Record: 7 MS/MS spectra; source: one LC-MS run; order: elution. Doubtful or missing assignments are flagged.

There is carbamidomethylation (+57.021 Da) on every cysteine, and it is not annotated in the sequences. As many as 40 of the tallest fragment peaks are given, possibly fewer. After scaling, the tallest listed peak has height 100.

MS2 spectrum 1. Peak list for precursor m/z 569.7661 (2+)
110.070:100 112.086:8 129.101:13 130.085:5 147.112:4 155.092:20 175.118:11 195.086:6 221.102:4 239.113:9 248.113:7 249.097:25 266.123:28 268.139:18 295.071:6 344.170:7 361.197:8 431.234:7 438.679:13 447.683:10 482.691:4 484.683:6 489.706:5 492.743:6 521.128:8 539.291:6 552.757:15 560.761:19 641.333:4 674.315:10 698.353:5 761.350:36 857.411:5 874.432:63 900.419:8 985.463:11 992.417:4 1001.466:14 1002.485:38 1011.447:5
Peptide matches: none found

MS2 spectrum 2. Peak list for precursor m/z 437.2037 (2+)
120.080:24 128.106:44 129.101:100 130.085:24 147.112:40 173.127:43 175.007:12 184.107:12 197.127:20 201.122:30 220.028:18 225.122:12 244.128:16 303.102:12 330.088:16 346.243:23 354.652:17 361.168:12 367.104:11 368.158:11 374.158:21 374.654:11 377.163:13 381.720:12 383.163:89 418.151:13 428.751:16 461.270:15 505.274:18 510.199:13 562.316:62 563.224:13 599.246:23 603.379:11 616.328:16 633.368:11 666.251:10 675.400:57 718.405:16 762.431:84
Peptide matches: unassigned

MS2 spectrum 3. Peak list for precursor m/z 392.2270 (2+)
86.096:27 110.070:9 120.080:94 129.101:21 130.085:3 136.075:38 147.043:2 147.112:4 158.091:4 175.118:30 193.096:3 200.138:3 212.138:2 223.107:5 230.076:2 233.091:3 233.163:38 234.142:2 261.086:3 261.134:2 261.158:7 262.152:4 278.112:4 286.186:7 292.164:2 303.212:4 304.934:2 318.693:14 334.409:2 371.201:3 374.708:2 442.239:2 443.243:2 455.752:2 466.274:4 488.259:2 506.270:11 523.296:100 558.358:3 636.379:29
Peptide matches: no peptide assigned

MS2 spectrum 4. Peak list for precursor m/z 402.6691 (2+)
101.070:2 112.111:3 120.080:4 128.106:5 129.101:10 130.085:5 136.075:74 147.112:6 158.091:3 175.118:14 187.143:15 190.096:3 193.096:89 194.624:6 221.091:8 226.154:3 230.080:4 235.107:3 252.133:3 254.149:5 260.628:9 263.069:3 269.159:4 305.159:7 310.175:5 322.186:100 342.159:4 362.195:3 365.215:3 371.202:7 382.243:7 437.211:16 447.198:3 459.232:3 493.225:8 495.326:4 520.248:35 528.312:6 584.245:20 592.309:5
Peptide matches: not identified

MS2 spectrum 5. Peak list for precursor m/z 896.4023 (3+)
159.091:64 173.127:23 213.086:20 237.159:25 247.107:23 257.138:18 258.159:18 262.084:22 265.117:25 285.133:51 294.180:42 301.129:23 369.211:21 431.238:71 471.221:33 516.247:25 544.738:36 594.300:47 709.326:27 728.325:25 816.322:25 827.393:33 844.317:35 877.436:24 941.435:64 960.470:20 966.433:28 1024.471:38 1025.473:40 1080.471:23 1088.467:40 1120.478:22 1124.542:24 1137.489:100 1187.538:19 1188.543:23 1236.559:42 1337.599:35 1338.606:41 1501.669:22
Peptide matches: unidentified

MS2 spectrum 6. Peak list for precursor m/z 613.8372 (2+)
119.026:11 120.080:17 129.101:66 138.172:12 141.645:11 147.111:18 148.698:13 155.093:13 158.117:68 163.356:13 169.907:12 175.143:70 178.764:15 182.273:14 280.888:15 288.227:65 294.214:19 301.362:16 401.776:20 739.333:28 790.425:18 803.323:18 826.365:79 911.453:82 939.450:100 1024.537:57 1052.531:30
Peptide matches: not identified

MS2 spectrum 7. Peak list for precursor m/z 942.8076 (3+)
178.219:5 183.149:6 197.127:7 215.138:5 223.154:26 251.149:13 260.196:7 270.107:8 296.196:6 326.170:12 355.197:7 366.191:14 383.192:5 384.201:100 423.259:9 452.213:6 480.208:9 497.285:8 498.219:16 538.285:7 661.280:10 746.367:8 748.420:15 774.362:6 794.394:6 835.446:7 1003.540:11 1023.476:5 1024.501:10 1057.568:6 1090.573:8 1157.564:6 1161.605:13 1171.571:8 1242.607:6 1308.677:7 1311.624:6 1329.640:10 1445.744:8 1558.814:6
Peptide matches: no peptide assigned
Several fragments fit a peptide of similar m/z: FVHIPGDLDYILHFASPASPIDYLK, charge 3, m/z 943.49; its peaks: 260.20 is y2; 384.20 is b3; 423.26 is y3; 497.29 is b4; 538.29 is y4; 748.42 is y6; 1003.54 is y9; 1090.57 is y10; 1157.56 is b10; 1308.68 is y12; 1445.74 is y13

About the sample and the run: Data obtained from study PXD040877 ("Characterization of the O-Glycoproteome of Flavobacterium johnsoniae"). Sampled organism(s): Flavobacterium johnsoniae UW101. Conditions of this sample: strain: UW101; material: soluble fraction; extract: SDS-PAGE gel bands, trypsin digest. Digest: trypsin. Spectrometer: Orbitrap Fusion Lumos.